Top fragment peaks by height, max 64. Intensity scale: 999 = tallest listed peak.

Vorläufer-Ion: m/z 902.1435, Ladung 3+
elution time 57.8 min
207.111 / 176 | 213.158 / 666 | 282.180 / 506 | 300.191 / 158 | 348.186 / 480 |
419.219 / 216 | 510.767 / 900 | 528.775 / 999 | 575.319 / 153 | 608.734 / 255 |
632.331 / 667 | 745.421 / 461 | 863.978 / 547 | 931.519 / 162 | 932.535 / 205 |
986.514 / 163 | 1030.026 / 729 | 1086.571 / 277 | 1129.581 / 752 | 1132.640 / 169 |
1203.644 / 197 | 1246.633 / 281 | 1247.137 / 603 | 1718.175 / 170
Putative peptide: VLSFSLSEDVRPQDTVSVIGGVAGGSK (confidence 90%)
Formula: C117H194N32O41
Calculated mass: 2703.4079 Da
Error: +0.3 ppm
Matched intensity: 57%
Cleavages seen: 10 of 26
Observed mass: 2703.409 Da
Stretches of unproven order: V1-L2, S5-D9, V10-V16, S17-V18, G21-V22, G24-K27
What each peak is:
y4	348.186
y5 +A	419.219
y7 +GV	575.319
y8 +G	632.331
y9 +I	745.421
y11 +SV	931.519
y18^2	863.978
y23^2	1129.581
y25^2 +SF	1246.633
b2 +VL	213.158
b3 +S	300.191
b3-18	282.180
y25^2 isotope	1247.137

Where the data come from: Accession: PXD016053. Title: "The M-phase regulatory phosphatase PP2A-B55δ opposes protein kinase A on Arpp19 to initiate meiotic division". The analysed material came from Xenopus laevis. The proteins were cleaved with trypsin. Spectra from Q Exactive Plus.